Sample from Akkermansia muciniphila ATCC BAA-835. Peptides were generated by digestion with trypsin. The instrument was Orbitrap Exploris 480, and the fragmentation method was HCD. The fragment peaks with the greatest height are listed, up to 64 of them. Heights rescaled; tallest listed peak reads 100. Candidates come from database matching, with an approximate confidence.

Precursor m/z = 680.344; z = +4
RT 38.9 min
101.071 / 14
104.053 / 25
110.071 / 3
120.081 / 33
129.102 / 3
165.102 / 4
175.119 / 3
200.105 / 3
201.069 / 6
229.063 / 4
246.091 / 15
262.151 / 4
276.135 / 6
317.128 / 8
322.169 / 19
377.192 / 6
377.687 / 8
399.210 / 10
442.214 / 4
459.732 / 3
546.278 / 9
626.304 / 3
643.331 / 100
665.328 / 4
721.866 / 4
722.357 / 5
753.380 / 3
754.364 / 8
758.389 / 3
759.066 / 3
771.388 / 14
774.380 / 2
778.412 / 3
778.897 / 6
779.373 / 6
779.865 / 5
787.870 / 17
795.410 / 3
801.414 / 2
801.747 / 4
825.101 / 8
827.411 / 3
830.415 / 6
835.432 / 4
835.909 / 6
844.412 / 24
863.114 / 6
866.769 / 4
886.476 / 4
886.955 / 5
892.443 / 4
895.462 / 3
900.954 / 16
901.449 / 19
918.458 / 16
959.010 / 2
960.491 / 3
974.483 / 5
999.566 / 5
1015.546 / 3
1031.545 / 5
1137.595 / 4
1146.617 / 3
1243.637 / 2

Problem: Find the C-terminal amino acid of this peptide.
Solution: The residue is arginine (R).

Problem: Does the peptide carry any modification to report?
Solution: None.

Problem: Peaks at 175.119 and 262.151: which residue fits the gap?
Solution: The gap is 87.032, which matches serine (S), residue mass 87.032.

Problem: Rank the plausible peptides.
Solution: MNAQDELKIRDMEILFQPFHSR
Confidence: almost certain
Next best: none found

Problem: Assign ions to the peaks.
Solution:
* 175.12 = y1
* 262.15 = y2
* 399.21 = y3
* 546.28 = y4
* 643.33 = y5
* 322.17 = y5^2+
* 771.39 = y6
* 918.46 = y7
* 459.73 = y7^2+
* 1031.55 = y8
* 959.01 = y15^2+
* 1015.55 = y16^2+
* 1137.60 = y18^2+
* 801.41 = y19^3+
* 825.10 = y20^3+
* 863.11 = y21^3+
* 246.09 = b2
* 317.13 = b3
* 787.87 = b13^2+
* 844.41 = b14^2+
* 900.95 = b15^2+
* 974.48 = b16^2+
* 626.30 = y5-NH3
* 753.38 = y6-H2O
* 754.36 = y6-NH3
* 377.19 = y6-H2O^2+
* 377.69 = y6-NH3^2+
* 229.06 = b2-NH3
* 892.44 = b15-NH3^2+
* 200.11 = internal-AQ
* 276.14 = internal-FQ
* 101.07 = Q immonium
* 104.05 = M immonium
* 110.07 = H immonium
* 120.08 = F immonium
* 801.75 = y19^3+ 13C
* 901.45 = b15^2+ 13C

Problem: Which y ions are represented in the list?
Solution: y1, y2, y3, y4, y5, y6, y7, y8, y15, y16, y18, y19, y20 and y21.

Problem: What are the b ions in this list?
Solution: b2, b3, b13, b14, b15 and b16.

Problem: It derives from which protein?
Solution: 12-oxophytodienoate reductase (CXU09_09265, A0AAP8NK70), residues 1 to 22 (not unique: other genes encoding it, 2).

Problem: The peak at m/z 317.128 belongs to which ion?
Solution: m/z 317.128: b3, the first 3 residues (MNA), charge 1+.